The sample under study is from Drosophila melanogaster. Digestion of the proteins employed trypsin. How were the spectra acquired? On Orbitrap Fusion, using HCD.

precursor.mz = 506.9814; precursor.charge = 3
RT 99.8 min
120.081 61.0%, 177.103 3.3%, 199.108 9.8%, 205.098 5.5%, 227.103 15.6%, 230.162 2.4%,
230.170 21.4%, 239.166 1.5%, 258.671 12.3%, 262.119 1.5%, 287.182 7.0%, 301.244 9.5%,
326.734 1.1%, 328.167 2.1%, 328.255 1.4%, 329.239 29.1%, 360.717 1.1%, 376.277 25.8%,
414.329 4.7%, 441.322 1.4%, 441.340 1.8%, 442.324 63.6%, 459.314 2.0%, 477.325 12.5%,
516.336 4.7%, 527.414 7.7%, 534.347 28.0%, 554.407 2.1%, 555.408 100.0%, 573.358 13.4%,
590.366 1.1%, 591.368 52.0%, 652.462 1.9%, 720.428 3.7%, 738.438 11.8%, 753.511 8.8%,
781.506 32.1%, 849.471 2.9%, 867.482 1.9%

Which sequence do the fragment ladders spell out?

Precursor neutral mass is 1517.922 Da (m/z 506.9814, charge state 3+).

y series, reading in from the C-terminus, initial value water plus a proton (19.018):
y1 376.277: +357.259 = K(+229.16)
y2 477.325: +101.048 = T
y3 534.347: +57.022 = G
y4 591.368: +57.021 = G
y5 738.438: +147.070 = F
y6 867.482: +129.044 = E
Remaining mass between the last y ion and MH+: 651.45 = a gap, not read here

b series from the N-terminal end, starting value H+ (1.007):
b1 329.239: +328.232 = V with the terminal +229.16
b2 442.324: +113.085 = L/I
b3 555.408: +113.084 = L/I
b4 652.462: +97.054 = P
b5 781.506: +129.044 = E

The matching sequence is (tmt)-VLLPEFGGTK(tmt), which has a calculated mass of 1517.922 Da. The mass differences alone cannot distinguish L from I.

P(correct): 99%
Fragment assignments: F immonium = 120.081; internal FG-CO = 177.103; internal PE-CO = 199.108; internal FG = 205.098; internal PE = 227.103; y2-H2O²⁺ = 230.162; whole tag = 230.170; y2²⁺ = 239.166; y3-H2O²⁺ = 258.671; internal FGG = 262.119; y4-H2O²⁺ = 287.182; a1 = 301.244; b1 = 329.239; y5-H2O²⁺ = 360.717; y1 = 376.277; a2 = 414.329; b2 = 442.324; y2-H2O = 459.314; y2 = 477.325; y3-H2O = 516.336; a3 = 527.414; y3 = 534.347; b3 = 555.408; y4-H2O = 573.358; y4 = 591.368; b4 = 652.462; y5-H2O = 720.428; y5 = 738.438; a5 = 753.511; b5 = 781.506; y6-H2O = 849.471; y6 = 867.482